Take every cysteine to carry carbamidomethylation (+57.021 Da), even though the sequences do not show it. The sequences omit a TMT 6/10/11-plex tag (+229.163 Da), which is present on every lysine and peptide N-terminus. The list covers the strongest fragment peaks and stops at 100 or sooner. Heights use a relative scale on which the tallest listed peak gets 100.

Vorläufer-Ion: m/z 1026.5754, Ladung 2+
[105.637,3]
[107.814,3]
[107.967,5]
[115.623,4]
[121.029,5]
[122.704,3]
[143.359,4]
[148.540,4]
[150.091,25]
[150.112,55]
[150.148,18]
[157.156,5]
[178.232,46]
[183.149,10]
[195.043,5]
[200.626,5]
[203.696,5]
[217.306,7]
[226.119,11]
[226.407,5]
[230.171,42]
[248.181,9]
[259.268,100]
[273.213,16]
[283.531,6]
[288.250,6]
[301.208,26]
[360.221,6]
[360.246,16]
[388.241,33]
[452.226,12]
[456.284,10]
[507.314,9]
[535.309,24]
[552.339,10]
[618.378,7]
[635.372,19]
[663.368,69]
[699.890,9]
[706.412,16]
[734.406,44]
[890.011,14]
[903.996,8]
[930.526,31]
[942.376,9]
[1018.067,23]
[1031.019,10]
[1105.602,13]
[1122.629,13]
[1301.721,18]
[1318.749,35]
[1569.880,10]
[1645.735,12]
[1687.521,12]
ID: ASFQAPVPQSRPTPIIN (confident)
Modifications: only the fixed ones; Chemical formula: C90[13C]4H151N24[15N]O26; Matched intensity: 52%; Backbone bonds with an ion: 8 of 16; Organism: Bacillus subtilis; Order not fixed by the main ion series: P6-V7, P8-R11, P12-T13, P14-N17
Explained peaks: internal-PQ = 226.119, whole tag = 230.171, a1 = 273.213, b1 = 301.208, a2 = 360.246, b2 = 388.241, y4 = 456.284, a3 = 507.314, b3 = 535.309, a4 = 635.372, b4 = 663.368, b11^2 = 699.890, a5 = 706.412, b5 = 734.406, b7 = 930.526, precursor-NH3^2 = 1018.067, y10-NH3 = 1105.602, y10 = 1122.629, y12-NH3 = 1301.721, y12 = 1318.749

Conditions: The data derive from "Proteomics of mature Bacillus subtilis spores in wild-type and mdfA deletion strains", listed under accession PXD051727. Organism(s): Bacillus subtilis PY79. Experimental condition: strain: PY79; material: mature spores; extract: high pH reversed-phase peptide fraction; fraction: 7. The digestion used trypsin. Acquired on Orbitrap Fusion.